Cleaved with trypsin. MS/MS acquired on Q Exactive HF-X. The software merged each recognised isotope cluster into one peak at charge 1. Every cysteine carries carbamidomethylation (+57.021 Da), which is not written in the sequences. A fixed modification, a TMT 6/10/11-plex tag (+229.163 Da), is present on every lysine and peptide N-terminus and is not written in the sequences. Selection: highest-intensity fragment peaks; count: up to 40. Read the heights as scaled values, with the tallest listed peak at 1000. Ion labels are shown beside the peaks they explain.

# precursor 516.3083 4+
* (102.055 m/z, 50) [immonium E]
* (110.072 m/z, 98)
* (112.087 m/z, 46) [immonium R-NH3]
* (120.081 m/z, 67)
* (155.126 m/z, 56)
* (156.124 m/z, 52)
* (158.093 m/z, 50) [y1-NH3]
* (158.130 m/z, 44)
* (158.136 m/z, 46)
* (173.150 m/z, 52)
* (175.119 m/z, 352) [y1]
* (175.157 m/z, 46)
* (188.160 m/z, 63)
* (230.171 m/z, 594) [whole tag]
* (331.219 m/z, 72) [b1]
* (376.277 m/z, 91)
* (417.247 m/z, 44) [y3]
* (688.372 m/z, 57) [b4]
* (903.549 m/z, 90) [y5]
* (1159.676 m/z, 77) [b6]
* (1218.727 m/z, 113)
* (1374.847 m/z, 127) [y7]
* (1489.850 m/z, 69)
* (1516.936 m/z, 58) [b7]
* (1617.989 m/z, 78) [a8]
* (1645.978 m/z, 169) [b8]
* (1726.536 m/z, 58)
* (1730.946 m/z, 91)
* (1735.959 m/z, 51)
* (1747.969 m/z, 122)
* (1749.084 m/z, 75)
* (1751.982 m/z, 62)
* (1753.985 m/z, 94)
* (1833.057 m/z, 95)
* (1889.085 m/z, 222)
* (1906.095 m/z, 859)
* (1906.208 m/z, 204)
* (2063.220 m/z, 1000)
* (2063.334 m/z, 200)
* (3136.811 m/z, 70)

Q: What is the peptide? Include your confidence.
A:
1. TIQ(+0.98)DKNKEIER (confidence 90%)
2. TIQDKN(+0.98)KEIER (confidence 5%)
The doubt is over which residue is modified.

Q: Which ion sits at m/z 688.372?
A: m/z: 688.372 | Ion: b4 | Description: the first 4 residues (TIQD), charge 1+